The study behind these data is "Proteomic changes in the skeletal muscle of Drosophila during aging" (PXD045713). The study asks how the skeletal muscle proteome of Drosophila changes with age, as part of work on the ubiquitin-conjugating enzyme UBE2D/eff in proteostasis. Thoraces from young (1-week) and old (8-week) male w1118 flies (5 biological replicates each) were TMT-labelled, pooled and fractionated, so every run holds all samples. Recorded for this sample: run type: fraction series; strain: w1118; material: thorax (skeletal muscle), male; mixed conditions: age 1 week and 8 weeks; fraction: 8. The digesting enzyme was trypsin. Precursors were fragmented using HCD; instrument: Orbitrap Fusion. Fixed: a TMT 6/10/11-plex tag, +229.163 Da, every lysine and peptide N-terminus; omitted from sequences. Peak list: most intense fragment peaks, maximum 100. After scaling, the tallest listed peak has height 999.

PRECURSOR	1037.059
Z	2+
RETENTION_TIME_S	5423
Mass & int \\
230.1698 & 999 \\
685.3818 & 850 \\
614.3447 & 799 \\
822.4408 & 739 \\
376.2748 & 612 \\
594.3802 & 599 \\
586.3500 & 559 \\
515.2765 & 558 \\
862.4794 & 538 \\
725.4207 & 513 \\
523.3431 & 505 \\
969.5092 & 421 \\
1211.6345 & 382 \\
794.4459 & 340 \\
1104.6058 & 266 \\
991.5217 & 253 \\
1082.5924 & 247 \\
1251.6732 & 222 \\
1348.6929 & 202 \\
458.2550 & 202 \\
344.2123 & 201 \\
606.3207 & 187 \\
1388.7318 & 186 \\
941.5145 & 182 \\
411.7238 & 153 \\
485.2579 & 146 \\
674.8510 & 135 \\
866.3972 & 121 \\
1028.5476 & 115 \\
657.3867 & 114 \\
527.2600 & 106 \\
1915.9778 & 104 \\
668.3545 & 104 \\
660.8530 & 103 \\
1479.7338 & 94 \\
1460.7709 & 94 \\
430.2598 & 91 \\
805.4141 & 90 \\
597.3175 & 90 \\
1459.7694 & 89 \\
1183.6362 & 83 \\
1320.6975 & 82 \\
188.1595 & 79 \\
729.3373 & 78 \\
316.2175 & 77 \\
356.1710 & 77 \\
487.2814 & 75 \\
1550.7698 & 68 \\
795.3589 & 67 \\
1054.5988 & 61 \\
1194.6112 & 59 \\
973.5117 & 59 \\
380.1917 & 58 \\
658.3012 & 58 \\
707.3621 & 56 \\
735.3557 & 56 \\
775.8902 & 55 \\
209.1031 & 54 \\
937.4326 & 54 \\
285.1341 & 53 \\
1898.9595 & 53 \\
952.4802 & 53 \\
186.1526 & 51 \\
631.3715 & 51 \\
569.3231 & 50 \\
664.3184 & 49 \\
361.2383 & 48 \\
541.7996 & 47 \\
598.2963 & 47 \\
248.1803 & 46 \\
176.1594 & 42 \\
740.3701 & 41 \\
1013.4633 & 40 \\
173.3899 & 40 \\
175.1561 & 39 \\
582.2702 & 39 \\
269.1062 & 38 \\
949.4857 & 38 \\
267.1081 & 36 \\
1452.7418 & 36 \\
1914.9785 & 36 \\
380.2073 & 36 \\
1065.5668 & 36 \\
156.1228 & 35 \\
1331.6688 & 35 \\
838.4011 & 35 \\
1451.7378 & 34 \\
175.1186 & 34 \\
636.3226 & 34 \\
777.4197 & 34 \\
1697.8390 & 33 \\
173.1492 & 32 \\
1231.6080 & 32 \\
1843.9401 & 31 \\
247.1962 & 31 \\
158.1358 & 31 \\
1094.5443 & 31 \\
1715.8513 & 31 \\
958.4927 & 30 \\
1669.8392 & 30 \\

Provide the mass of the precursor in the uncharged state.
By the relation M = (m/z − 1.00728) × 2, M is 2072.103 Da.

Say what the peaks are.
209.1031 is int. AH; 230.1698 is whole tag; 267.1081 is int. EH; 269.1062 is int. HM; 285.1341 is int. HF; 316.2175 is a1; 344.2123 is b1; 356.1710 is int. AHF; 376.2748 is y1; 380.1917 is int. LEH; 430.2598 is a2; 458.2550 is b2; 485.2579 is b7 2+; 487.2814 is a3; 515.2765 is b3; 523.3431 is y2; 527.2600 is int. HFLE; 541.7996 is b8 2+; 586.3500 is a4; 594.3802 is y3; 597.3175 is b4-NH3; 606.3207 is b9 2+; 614.3447 is b4; 657.3867 is a5; 668.3545 is b5-NH3; 674.8510 is b10 2+; 685.3818 is b5; 725.4207 is y4; 740.3701 is b11 2+; 775.8902 is b12 2+; 794.4459 is a6; 805.4141 is b6-NH3; 822.4408 is b6; 862.4794 is y5; 941.5145 is a7; 952.4802 is b7-NH3; 969.5092 is b7; 973.5117 is y6-H2O; 991.5217 is y6; 1028.5476 is parent-NH3 2+; 1054.5988 is a8; 1065.5668 is b8-NH3; 1082.5924 is b8; 1104.6058 is y7; 1183.6362 is a9; 1194.6112 is b9-NH3; 1211.6345 is b9; 1251.6732 is y8; 1320.6975 is a10; 1331.6688 is b10-NH3; 1348.6929 is b10; 1388.7318 is y9; 1451.7378 is a11; 1452.7418 is a11 M+1; 1459.7694 is y10; 1460.7709 is y10 M+1; 1479.7338 is b11; 1550.7698 is b12; 1669.8392 is a13; 1697.8390 is b13

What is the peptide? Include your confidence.
NNGVAHFLEHMAFK [very high]